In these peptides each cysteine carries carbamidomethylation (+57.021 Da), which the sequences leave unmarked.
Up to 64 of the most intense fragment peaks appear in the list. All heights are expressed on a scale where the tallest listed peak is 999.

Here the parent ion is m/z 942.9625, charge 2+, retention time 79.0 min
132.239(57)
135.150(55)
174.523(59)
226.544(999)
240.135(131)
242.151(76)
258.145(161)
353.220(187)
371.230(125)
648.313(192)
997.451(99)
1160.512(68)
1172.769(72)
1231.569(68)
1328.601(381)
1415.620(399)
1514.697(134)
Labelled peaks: y5 at 648.313 | y8 +YAD at 997.451 | y9 +Y at 1160.512 | y11 +PA at 1328.601 | y12 +S at 1415.620 | y13 +V at 1514.697 | b3 +AVS at 258.145 | b4 +L at 371.230 | b3-H2O at 240.135 | b4-H2O at 353.220
Likeliest peptide: AVSLVSPAYYADLACER, probability 90%
Mods: only the fixed ones; Elemental formula: C83H129N21O27S; Calculated mass: 1883.9087 Da; Explained intensity: 58%; Backbone bonds with an ion: 7 of 16; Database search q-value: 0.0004; Neutral mass: 1883.910 Da; Order taken from the database: A1-S3, P7-A8, Y10-D12, L13-R17

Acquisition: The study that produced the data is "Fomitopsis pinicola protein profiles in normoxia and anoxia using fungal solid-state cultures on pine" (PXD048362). Material from Fomitopsis pinicola was analysed. Enzymatic digestion was performed using trypsin. Spectra were acquired on Orbitrap Exploris 480.